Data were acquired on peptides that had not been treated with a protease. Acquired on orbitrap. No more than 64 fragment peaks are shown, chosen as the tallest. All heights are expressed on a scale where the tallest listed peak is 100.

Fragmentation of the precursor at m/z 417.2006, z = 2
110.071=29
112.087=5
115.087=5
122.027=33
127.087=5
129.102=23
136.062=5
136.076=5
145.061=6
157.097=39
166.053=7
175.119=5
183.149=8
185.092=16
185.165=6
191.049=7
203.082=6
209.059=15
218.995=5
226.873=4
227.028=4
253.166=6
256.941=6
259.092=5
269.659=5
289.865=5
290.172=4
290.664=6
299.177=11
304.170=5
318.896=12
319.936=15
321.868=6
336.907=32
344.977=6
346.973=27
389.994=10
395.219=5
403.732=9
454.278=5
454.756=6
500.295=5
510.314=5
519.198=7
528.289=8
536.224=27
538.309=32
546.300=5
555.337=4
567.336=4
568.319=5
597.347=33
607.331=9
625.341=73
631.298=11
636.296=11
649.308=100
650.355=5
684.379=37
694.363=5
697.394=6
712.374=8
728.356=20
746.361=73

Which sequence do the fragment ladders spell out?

The 2+ precursor at m/z 417.2006 corresponds to a neutral mass of 832.387 Da.

The y ions, taken from the C-terminus, build up from water plus a proton (19.018):
y1 122.027: +103.009 = C
y2 209.059: +87.032 = S
y? 536.224: +327.165 = an unread stretch
y? 649.308: +113.084 = L/I
y? 746.361: +97.053 = P
Whole peptide (MH+) minus the last y ion: 87.03 = S

The b-ion series, read from the N-terminus, with a start of 1.007 (one proton):
b2 185.092: +184.085 = perhaps P + S (order unknown)
b4 454.278: +269.186 = perhaps L/I + R (order unknown)
b? 568.319: +114.041 = tentatively N, or G + G
b? 625.341: +57.022 = G
b? 712.374: +87.033 = S
What is left from the last b ion to MH+ less water: 103.01 = C

Across the two ladders, b 454.278 to the complement of y 536.224: 156.10 = R

What the steps support is SPLR[gap 114.041]GSC; they leave the rest open. Any L could be I.

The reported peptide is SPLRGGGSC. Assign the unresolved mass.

The gap of 114.041 is GG, calculated 114.043.
Its calculated mass is 832.386 Da, and the precursor gives 832.387.

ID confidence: 99%
Ions assigned: immonium R-NH3 (112.087) | y1 (122.027) | int. GS (145.061) | a2 (157.097) | b2 (185.092) | y2-H2O (191.049) | y2 (209.059) | b7-H2O^2 (304.170) | b4 (454.278) | y6-NH3 (519.198) | y6 (536.224) | int. PLRGGG (538.309) | b6 (568.319) | a7 (597.347) | b7-H2O (607.331) | b7 (625.341) | y7-H2O (631.298) | y7 (649.308) | a8 (684.379) | b8-H2O (694.363) | b8 (712.374) | y8-H2O (728.356) | y8 (746.361)